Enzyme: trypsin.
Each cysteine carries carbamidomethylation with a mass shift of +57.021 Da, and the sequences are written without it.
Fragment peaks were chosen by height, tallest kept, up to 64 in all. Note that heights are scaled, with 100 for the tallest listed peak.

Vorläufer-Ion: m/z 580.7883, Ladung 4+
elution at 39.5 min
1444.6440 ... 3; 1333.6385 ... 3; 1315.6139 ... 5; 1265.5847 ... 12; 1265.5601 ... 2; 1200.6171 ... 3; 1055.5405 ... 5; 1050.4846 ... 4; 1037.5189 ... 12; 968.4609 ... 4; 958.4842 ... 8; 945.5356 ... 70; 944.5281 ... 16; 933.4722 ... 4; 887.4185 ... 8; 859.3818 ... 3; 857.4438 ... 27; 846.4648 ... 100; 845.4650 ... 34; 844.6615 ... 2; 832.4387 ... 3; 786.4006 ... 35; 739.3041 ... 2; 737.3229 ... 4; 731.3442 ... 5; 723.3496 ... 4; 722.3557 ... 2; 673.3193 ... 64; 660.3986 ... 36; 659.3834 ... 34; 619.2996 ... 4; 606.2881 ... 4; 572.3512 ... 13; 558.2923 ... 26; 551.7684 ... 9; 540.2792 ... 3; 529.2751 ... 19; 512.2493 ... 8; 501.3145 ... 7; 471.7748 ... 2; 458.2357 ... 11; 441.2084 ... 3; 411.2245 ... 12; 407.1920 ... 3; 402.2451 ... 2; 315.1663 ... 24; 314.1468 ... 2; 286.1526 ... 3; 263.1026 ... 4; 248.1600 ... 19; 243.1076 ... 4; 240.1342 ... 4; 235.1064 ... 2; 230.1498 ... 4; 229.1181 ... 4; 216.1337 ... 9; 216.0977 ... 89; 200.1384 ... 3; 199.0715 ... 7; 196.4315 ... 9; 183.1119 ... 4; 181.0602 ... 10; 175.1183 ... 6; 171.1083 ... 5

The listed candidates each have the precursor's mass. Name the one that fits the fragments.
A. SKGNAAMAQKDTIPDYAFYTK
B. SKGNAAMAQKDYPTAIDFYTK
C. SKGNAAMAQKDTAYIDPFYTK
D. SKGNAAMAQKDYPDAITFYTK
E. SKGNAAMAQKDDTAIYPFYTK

Option B, SKGNAAMAQKDYPTAIDFYTK. How many b and y ions does each candidate match? 10 for A, 16 for B, 9 for C, 12 for D and 9 for E.

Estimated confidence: 0.99
Assigned peaks:
b2	216.1337
y2-H2O	230.1498
internal-GNA	243.1076
y2	248.1600
internal-GNAA	314.1468
internal-KDY	407.1920
y3	411.2245
b5-NH3	441.2084
b5	458.2357
b15^3	512.2493
b6	529.2751
y4-H2O	540.2792
b11^2	551.7684
y4	558.2923
y5	673.3193
y12-H2O^2	722.3557
b14-H2O^2	723.3496
b8	731.3442
y6	786.4006
y7	857.4438
y15-H2O^2	887.4185
y8	958.4842
y9-H2O	1037.5189
y9	1055.5405
b12	1265.5847
y11-H2O	1315.6139
y11	1333.6385
Likely co-fragmented peptide: SQVWSAVQVR, 2+, precursor 580.31. Ions: y1 175.1183, b2 216.0977, b3 315.1663, y3 402.2451, y4 501.3145, y5 572.3512, y6 659.3834, y7 845.4650, y8 944.5281